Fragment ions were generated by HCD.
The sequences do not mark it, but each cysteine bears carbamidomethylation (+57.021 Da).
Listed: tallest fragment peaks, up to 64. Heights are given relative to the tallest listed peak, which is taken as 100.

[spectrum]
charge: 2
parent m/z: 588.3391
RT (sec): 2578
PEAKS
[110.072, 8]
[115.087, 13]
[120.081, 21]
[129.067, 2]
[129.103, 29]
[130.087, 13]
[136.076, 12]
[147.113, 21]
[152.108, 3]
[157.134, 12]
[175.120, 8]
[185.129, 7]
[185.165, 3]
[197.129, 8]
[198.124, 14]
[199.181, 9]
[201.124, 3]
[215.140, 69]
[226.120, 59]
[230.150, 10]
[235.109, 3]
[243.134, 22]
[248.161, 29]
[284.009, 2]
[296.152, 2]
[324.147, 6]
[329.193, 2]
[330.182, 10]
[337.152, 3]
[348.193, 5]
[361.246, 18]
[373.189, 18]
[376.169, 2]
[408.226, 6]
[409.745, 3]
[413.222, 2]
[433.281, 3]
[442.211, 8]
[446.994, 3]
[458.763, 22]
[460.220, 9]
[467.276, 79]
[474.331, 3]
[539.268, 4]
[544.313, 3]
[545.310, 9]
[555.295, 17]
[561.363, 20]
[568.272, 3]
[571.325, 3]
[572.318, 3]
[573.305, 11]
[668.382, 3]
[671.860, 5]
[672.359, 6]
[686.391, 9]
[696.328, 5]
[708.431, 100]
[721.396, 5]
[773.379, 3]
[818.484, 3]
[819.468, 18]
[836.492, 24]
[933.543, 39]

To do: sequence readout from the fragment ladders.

At charge 2+, a precursor m/z of 588.3391 gives a neutral mass of 1174.664 Da.

y series | from C-terminus | start H2O + H+ (19.018):
y1 147.113: +128.095 = K
y2 248.161: +101.048 = T
y3 361.246: +113.085 = L/I
y4 474.331: +113.085 = L/I
y5 561.363: +87.032 = S
y6 708.431: +147.068 = F
y7 836.492: +128.061 = Q
y8 933.543: +97.051 = P
The gap from the last y ion to the whole peptide (MH+) is 242.13, which corresponds to possibly E + L/I, or K + N

The steps fix [gap 242.13]PQFSLLTK, where a mass stands for residues that they leave open. Read L as L or I.

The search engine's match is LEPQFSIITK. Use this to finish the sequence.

242.13 Da is LE, whose residues add up to 242.127.
Its calculated mass is 1174.660 Da, and the precursor gives 1174.664.

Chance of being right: 0.99
Marked peaks: 120.081 (immonium F); 129.103 (y(1)-H2O); 130.087 (y(1)-NH3); 147.113 (y(1)); 198.124 (int(PQ-CO)); 201.124 (int(SI)); 215.140 (a(2)); 226.120 (int(PQ)); 230.150 (y(2)-H2O); 235.109 (int(FS)); 243.134 (b(2)); 248.161 (y(2)); 330.182 (int(FSI-H2O)); 348.193 (int(FSI)); 361.246 (y(3)); 373.189 (int(PQF)); 409.745 (y(7)-H2O 2+); 458.763 (y(8)-NH3 2+); 460.220 (int(PQFS)); 467.276 (y(8) 2+); 474.331 (y(4)); 561.363 (y(5)); 573.305 (int(PQFSI)); 686.391 (int(PQFSII)); 708.431 (y(6)); 818.484 (y(7)-H2O); 819.468 (y(7)-NH3); 836.492 (y(7)); 933.543 (y(8))